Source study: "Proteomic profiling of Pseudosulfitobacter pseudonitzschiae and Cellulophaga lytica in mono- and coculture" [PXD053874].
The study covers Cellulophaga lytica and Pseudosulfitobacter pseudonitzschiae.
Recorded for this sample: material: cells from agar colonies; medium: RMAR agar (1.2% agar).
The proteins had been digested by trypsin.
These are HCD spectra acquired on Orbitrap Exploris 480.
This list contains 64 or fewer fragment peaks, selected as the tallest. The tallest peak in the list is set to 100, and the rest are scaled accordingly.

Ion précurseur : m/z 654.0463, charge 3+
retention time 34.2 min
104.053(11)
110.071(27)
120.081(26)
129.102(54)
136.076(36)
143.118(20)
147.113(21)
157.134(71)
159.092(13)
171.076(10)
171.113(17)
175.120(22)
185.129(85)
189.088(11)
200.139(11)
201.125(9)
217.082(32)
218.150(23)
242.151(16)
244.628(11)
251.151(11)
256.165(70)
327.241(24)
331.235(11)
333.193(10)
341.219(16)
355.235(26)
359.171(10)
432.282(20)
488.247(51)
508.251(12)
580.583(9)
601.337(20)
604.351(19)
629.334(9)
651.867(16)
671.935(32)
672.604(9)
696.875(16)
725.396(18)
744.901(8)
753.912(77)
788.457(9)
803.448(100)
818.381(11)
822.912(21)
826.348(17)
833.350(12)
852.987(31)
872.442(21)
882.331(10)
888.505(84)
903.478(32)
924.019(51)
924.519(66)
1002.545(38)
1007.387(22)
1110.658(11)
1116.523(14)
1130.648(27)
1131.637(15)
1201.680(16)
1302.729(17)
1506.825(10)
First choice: IAAVVGFTAKVDNIETLAK (very high)
PTMs: none
Calculated mass: 1959.1041 Da
Mass error: +6.6 ppm
Matched intensity: 69%
Cleavages seen: 16 of 18
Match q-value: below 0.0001
Source protein: Elongation factor Ts (tsf, F0RC27)
Taxon: Cellulophaga lytica
Peaks accounted for: Imm-F (120.081), y1-18 (129.102), internal-AV-28 (143.118), y1 (147.113), a2 (157.134), internal-AV (171.113), b2 (185.129), y2-18 (200.139), y2-17 (201.125), y2 (218.150), internal-AAV (242.151), b3 (256.165), a4 (327.241), y3 (331.235), internal-AAVV (341.219), b4 (355.235), y4 (432.282), y11^2+ (601.337), y12^2+ (651.867), y13^2+ (725.396), y14-18^2+ (744.901), y14^2+ (753.912), y7 (788.457), y15^2+ (803.448), y16^2+ (852.987), y17^2+ (888.505), y8 (903.478), y18^2+ (924.019), y18^2+ 13C (924.519), y9 (1002.545), y10 (1130.648), y11 (1201.680), y12 (1302.729), y14 (1506.825)